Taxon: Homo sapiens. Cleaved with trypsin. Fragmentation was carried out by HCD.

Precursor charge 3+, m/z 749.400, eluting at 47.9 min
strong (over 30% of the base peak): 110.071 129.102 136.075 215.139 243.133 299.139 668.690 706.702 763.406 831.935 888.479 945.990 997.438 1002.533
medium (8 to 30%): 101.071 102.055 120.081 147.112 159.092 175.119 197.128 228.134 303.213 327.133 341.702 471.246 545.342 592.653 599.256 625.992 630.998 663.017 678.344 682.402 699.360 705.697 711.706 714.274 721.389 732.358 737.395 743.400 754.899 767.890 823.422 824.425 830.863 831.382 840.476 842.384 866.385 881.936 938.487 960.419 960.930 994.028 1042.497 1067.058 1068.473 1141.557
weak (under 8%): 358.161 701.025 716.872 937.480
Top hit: LELDLHGLREETSAHIERK (99%)
PTMs: none | Molecular formula: C96H160N30O32 | Share of listed intensity explained: 60% | Bonds covered: 12 of 18 | Protein match: Polyamine-modulated factor 1-binding protein 1 (PMFBP1, Q8TBY8) | Organism: Homo sapiens | Observed mass: 2245.178 Da | Residues the ladder does not order: G7-L8, R9-T12, S13-A14, I16-E17
Fragment ions: 147.112 [y1 +K] | 303.213 [y2 +R] | 545.342 [y4 +IE] | 682.402 [y5 +H] | 341.702 [y5^2] | 840.476 [y7 +SA] | 678.344 [y11^2] | 763.406 [y13^2 +GL] | 831.935 [y14^2 +H] | 888.479 [y15^2 +L] | 945.990 [y16^2 +D] | 630.998 [y16^3] | 1002.533 [y17^2 +L] | 668.690 [y17^3] | 1067.058 [y18^2 +E] | 711.706 [y18^3] | 243.133 [b2 +LE] | 471.246 [b4 +LD] | 721.389 [b6 +LH] | 129.102 [y1-H2O] | 754.899 [y13-NH3^2] | 823.422 [y14-NH3^2] | 937.480 [y16-NH3^2] | 994.028 [y17-NH3^2] | 215.139 [a2] | 743.400 [parent-H2O^3] | 358.161 [internal-ELD] | 102.055 [immonium E] | 110.071 [immonium H]